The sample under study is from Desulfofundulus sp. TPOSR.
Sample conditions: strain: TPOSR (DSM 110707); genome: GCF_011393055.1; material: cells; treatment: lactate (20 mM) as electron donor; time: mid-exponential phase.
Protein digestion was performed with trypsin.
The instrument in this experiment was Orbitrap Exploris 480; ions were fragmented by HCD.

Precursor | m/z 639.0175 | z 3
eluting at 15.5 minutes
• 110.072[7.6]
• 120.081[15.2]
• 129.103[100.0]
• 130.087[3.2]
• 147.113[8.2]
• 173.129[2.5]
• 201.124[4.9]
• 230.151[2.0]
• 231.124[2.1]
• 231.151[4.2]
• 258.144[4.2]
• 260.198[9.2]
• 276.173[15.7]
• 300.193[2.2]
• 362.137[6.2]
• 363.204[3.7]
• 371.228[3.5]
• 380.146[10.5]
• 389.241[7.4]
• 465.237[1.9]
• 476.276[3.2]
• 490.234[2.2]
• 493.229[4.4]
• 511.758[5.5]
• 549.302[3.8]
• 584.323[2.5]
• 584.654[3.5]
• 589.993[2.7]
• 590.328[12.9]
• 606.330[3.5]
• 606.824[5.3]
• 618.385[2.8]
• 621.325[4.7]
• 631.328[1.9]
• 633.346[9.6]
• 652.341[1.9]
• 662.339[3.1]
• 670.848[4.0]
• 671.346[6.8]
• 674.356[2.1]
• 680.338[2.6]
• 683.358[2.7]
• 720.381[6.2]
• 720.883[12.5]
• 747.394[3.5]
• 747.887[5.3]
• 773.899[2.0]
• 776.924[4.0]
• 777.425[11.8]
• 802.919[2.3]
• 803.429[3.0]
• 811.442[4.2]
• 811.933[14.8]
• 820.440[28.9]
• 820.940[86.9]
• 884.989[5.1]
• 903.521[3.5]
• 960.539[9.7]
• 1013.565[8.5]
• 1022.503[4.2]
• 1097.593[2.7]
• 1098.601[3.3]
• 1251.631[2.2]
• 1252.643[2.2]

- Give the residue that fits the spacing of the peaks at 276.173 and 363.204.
  Observed difference: 87.031. Matching residue: serine (S). Residue mass: 87.032.

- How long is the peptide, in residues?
  The peptide has 17 residues.

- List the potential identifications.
  1. FKSLVENHGGEVTKLEK (0.99)

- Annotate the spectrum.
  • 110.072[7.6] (imm H)
• 120.081[15.2] (imm F)
• 129.103[100.0] (y1-H2O)
• 130.087[3.2] (y1-NH3)
• 147.113[8.2] (y1)
• 173.129[2.5] (?)
• 201.124[4.9] (?)
• 230.151[2.0] (?)
• 231.124[2.1] (?)
• 231.151[4.2] (?)
• 258.144[4.2] (y2-H2O)
• 260.198[9.2] (?)
• 276.173[15.7] (b2)
• 300.193[2.2] (internal SLV)
• 362.137[6.2] (?)
• 363.204[3.7] (b3)
• 371.228[3.5] (y3-H2O)
• 380.146[10.5] (?)
• 389.241[7.4] (y3)
• 465.237[1.9] (?)
• 476.276[3.2] (?)
• 490.234[2.2] (?)
• 493.229[4.4] (?)
• 511.758[5.5] (?)
• 549.302[3.8] (y10++)
• 584.323[2.5] (?)
• 584.654[3.5] (?)
• 589.993[2.7] (y16+++)
• 590.328[12.9] (?)
• 606.330[3.5] (y11++)
• 606.824[5.3] (?)
• 618.385[2.8] (y5)
• 621.325[4.7] (?)
• 631.328[1.9] (?)
• 633.346[9.6] (prec-NH3+++)
• 652.341[1.9] (?)
• 662.339[3.1] (y12-NH3++)
• 670.848[4.0] (y12++)
• 671.346[6.8] (?)
• 674.356[2.1] (?)
• 680.338[2.6] (?)
• 683.358[2.7] (?)
• 720.381[6.2] (y13++)
• 720.883[12.5] (?)
• 747.394[3.5] (?)
• 747.887[5.3] (?)
• 773.899[2.0] (?)
• 776.924[4.0] (y14++)
• 777.425[11.8] (?)
• 802.919[2.3] (?)
• 803.429[3.0] (?)
• 811.442[4.2] (b15-H2O++)
• 811.933[14.8] (b15-NH3++)
• 820.440[28.9] (b15++)
• 820.940[86.9] (?)
• 884.989[5.1] (?)
• 903.521[3.5] (y8)
• 960.539[9.7] (y9)
• 1013.565[8.5] (?)
• 1022.503[4.2] (?)
• 1097.593[2.7] (y10)
• 1098.601[3.3] (y10 isotope)
• 1251.631[2.2] (?)
• 1252.643[2.2] (?)